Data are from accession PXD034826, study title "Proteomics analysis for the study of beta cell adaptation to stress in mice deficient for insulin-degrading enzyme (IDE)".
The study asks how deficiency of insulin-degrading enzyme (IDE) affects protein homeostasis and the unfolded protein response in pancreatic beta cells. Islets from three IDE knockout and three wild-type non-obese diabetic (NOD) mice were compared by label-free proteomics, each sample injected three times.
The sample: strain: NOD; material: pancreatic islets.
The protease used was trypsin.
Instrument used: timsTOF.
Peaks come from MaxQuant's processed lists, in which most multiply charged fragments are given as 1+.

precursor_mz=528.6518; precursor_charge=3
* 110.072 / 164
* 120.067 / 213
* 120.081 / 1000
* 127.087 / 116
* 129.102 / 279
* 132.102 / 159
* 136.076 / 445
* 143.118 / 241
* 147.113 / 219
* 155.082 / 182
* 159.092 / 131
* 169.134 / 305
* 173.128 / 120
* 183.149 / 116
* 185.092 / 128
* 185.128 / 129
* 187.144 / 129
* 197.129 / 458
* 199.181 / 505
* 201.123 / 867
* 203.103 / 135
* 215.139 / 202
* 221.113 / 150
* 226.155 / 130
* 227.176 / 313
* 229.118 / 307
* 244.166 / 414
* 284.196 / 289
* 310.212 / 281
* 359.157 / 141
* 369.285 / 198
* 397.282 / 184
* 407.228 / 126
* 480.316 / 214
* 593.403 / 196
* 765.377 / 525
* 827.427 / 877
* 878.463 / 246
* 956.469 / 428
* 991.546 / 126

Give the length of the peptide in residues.
The peptide has 14 residues.

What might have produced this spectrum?
ILGIPVIITEQYPK
Certainty: confident, 99%

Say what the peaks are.
129.10 y1-H2O, 136.08 imm. Y, 147.11 y1, 199.18 a2, 226.16 y2-H2O, 227.18 b2, 244.17 y2, 284.20 b3, 310.21 int IPV, 359.16 int TEQ, 369.29 a4, 397.28 b4, 407.23 y3, 593.40 b6, 765.38 y6, 878.46 y7, 991.55 y8

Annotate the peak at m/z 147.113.
m/z 147.113 is labelled y1, which refers to the last residue (K), charge 1+.

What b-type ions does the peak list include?
b2, b3, b4 and b6.